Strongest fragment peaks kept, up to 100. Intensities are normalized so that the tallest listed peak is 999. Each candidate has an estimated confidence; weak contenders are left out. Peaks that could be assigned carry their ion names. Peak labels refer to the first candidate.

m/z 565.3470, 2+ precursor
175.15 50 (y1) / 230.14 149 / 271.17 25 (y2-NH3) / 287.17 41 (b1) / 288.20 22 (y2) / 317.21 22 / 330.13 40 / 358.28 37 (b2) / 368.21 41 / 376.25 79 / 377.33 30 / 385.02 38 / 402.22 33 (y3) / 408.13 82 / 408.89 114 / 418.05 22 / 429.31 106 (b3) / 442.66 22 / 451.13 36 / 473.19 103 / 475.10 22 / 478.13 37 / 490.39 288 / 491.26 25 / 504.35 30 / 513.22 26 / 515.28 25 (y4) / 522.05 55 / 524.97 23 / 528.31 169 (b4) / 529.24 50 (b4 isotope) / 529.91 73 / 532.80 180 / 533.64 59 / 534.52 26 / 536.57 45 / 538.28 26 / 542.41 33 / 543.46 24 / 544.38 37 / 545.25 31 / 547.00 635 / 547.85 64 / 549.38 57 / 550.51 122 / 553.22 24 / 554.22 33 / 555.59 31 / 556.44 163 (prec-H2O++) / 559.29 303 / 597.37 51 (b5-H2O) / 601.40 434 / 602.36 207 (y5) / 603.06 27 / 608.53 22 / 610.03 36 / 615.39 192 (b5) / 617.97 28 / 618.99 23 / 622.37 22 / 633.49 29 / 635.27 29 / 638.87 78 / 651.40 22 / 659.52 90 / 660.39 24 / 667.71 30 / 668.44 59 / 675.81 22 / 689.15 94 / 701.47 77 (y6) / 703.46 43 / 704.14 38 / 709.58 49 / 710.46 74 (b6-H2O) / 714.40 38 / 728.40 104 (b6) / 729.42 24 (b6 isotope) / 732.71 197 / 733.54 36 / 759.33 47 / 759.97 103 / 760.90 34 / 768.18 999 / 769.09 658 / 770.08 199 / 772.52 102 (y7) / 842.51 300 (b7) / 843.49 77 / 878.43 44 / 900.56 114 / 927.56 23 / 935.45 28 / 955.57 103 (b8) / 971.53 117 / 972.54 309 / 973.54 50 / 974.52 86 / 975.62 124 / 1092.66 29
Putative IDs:
  (+229.16)-GAAVSLNIR, probability 99%
Formula: C46[13C]4H89N14[15N]O14 | Calculated mass: 1128.6818 Da | Error: -2.1 ppm | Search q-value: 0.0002 | Precursor neutral mass: 1128.679 Da | Residues the ladder does not order: none

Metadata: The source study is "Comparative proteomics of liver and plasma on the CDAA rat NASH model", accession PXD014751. Species of origin: Rattus norvegicus. The sample: strain: Han Wistar (RjHan:WI); time: 12 weeks on diet; diet: CDAA and CSAA animals mixed in one TMT plex. Protein digestion was performed with trypsin. MS/MS on Orbitrap Fusion Lumos, fragmentation by CID. Fragment tolerance: 0.5 m/z.